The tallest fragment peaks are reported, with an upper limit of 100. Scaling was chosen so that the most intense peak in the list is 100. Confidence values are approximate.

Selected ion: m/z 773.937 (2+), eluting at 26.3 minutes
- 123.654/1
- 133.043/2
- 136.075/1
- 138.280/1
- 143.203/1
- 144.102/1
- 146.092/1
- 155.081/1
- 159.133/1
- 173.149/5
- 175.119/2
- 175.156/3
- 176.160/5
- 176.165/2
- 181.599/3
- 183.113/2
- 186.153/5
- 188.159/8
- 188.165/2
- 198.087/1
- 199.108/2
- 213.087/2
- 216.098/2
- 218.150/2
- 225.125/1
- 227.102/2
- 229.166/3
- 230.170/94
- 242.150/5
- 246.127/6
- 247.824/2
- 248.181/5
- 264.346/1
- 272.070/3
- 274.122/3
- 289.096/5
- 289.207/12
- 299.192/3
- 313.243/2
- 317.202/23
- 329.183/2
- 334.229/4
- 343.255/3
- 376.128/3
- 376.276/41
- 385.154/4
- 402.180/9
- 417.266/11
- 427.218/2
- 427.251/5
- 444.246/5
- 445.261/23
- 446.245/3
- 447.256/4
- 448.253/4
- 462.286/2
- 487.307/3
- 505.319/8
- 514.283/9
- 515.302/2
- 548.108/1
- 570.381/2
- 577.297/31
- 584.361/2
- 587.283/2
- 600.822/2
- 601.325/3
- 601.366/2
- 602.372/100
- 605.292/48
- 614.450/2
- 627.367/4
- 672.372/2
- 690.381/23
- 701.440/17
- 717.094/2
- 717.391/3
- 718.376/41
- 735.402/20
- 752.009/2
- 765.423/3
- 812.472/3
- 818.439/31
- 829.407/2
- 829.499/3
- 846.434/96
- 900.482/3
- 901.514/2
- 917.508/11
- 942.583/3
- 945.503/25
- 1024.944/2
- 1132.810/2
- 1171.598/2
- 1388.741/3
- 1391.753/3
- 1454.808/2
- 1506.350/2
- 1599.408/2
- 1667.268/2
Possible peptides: {"[TMT6plex]-SQC[Carbamidomethyl]LQVPEK[TMT6plex]": 0.99}
Molecular formula: C61[13C]8H117N15[15N]2O20S; Intensity explained: 79%; Bonds covered: 8 of 8; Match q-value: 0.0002; Source protein: RCG53787 (Pdcd2l, A6JA87); Organism: Rattus norvegicus; Observed mass: 1545.859 Da
Peak annotations: {"133.043": "immonium C(cam)", "199.108": "internal PE-CO", "227.102": "internal PE", "230.170": "tag ion", "242.150": "internal LQ", "246.127": "internal C[Carbamidomethyl]L-CO", "274.122": "internal C[Carbamidomethyl]L", "289.096": "internal QC[Carbamidomethyl]", "289.207": "a1", "317.202": "b1", "376.276": "y1", "402.180": "internal QC[Carbamidomethyl]L", "417.266": "a2", "427.251": "b2-H2O", "445.261": "b2", "487.307": "y2-H2O", "505.319": "y2", "577.297": "a3", "584.361": "y3-H2O", "587.283": "b3-H2O", "602.372": "y3", "605.292": "b3", "690.381": "a4", "701.440": "y4", "718.376": "b4", "765.423": "precursor-NH3++", "812.472": "y5-NH3", "818.439": "a5", "829.407": "b5-NH3", "829.499": "y5", "846.434": "b5", "917.508": "a6", "942.583": "y6", "945.503": "b6", "1171.598": "b8"}

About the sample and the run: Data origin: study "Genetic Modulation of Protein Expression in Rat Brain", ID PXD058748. The origin of the sample is Rattus norvegicus. Proteins were cut into peptides with trypsin. Tandem mass spectra were obtained on Orbitrap Fusion by means of HCD fragmentation.